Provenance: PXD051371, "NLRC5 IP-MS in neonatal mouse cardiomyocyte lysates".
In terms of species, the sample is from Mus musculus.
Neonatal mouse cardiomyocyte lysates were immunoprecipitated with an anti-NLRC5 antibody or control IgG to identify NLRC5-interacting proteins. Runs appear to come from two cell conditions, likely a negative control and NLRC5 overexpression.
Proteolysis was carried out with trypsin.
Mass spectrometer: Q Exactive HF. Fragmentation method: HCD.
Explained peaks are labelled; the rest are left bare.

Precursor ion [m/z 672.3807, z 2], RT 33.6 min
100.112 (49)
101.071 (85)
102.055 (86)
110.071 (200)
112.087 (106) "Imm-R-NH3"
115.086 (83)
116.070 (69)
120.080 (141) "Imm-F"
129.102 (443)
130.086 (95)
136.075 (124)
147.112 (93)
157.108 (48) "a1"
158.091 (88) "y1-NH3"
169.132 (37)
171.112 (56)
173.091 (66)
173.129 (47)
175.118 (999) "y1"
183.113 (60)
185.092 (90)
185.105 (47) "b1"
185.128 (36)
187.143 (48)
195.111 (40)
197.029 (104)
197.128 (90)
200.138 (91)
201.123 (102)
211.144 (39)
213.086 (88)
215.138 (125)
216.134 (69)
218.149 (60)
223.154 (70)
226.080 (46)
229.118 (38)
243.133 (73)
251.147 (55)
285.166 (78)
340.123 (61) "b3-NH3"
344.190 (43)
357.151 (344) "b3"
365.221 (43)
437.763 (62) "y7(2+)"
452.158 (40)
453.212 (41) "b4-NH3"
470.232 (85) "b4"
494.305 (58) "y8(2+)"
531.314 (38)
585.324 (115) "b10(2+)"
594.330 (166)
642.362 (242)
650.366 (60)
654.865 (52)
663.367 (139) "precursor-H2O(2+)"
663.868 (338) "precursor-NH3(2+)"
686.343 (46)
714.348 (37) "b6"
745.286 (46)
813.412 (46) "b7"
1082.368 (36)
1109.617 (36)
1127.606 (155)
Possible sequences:
1. [+27.9949]-RGDLPFVVTRR [very weak]
Measured neutral mass: 1342.747 Da